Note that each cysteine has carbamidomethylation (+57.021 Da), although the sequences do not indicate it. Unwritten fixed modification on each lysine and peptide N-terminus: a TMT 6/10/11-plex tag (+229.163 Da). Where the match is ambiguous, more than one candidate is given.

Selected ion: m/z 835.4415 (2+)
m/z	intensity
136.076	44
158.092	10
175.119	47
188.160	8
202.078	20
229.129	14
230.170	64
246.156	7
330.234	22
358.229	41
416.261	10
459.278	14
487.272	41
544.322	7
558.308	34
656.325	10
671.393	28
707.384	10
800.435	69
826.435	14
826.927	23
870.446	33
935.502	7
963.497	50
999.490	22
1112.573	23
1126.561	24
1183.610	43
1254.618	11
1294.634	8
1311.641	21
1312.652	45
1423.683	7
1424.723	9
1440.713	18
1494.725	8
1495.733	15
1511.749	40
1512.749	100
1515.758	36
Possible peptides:
  QEALEYYQGIAR (firm)
Molecular formula: C72[13C]4H117N18[15N]O23
Intensity explained: 74%
Backbone bonds with an ion: 11 of 11
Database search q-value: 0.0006
Neutral mass: 1668.868 Da
Order not shown by the fragments: none
Peak assignments: {"800.435": "b5", "230.170": "whole tag", "963.497": "b6", "175.119": "y1", "1312.652": "y11", "136.076": "Y immonium", "1183.610": "y10", "358.229": "b1", "487.272": "b2", "558.308": "b3", "870.446": "y7", "671.393": "b4", "1126.561": "b7", "1112.573": "y9", "826.927": "parent-NH3++", "999.490": "y8", "330.234": "a1", "1311.641": "b9", "229.129": "y2-NH3", "459.278": "a2", "826.435": "parent-H2O++", "1254.618": "b8", "158.092": "y1-NH3", "707.384": "y6", "416.261": "y4", "1424.723": "b10", "246.156": "y2", "544.322": "y5", "935.502": "a6"}

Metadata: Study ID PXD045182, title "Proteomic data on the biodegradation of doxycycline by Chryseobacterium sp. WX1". Sample species: Chryseobacterium sp. P567. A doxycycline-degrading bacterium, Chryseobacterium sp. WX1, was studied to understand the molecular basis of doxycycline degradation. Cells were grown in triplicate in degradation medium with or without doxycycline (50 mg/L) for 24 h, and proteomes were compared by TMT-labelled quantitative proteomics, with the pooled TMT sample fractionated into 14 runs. Protein digestion was performed with trypsin. Peptides were fragmented with HCD and the spectra were recorded on Orbitrap Exploris 480.